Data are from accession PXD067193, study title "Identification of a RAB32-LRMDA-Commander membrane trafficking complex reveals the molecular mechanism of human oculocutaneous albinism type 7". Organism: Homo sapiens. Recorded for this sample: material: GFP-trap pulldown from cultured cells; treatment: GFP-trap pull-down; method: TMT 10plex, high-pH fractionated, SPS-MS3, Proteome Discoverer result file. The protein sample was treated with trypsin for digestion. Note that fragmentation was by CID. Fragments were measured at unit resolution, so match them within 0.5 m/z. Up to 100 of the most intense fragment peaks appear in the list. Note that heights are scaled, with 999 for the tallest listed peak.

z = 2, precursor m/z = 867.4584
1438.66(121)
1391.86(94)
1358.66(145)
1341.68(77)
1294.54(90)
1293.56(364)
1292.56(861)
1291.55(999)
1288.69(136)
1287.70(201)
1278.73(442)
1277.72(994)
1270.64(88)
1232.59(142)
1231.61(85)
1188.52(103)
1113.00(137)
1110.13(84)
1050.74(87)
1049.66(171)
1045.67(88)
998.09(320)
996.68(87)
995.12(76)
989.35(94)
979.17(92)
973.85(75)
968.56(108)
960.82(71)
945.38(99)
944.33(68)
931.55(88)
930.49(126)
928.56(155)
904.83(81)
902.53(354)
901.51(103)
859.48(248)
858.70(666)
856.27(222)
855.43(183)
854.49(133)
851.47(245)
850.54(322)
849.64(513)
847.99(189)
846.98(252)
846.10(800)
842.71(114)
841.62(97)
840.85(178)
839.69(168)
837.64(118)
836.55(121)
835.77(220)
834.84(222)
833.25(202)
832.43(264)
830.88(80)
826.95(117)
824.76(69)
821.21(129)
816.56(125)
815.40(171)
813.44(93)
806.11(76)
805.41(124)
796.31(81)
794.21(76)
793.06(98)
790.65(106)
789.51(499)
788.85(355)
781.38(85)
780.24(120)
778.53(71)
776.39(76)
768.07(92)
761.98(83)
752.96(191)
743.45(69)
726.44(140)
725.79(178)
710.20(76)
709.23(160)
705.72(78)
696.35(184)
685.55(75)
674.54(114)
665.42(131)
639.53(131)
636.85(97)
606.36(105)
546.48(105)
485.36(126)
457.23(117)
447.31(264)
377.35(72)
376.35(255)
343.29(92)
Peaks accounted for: 376.35 y1 +K[TMT6plex], 447.31 y2 +A, 546.48 y3 +V, 674.54 y4 +Q, 789.51 y5 +D, 902.53 y6 +L, 1049.66 y7 +F, 1277.72 y9 +PM, 639.53 y9^2, 1391.86 y10 +N, 752.96 y11^2 +L, 343.29 b3 +NDL, 457.23 b4 +N, 832.43 b7 +PMF, 1188.52 b10 +LDQ, 1287.70 b11 +V, 1358.66 b12 +A, 815.40 b7-NH3, 1270.64 b11-NH3, 1341.68 b12-NH3, 858.70 precursor-H2O^2, 377.35 y1 M+1, 790.65 y5 M+1, 1050.74 y7 M+1, 1278.73 y9 M+1, 1288.69 b11 M+1
Likeliest peptide: NDLNPMFLDQVAK[TMT6plex]
Conf.: 99%
PTMs: a TMT 6/10/11-plex tag on K13 | Theoretical neutral mass: 1732.9021 Da | Share of listed intensity explained: 32% | Backbone bonds with an ion: 10 of 12 | Protein: Phospholipase A-2-activating protein (PLAA, Q9Y263) | Protein's organism: Homo sapiens | Precursor neutral mass: 1732.902 Da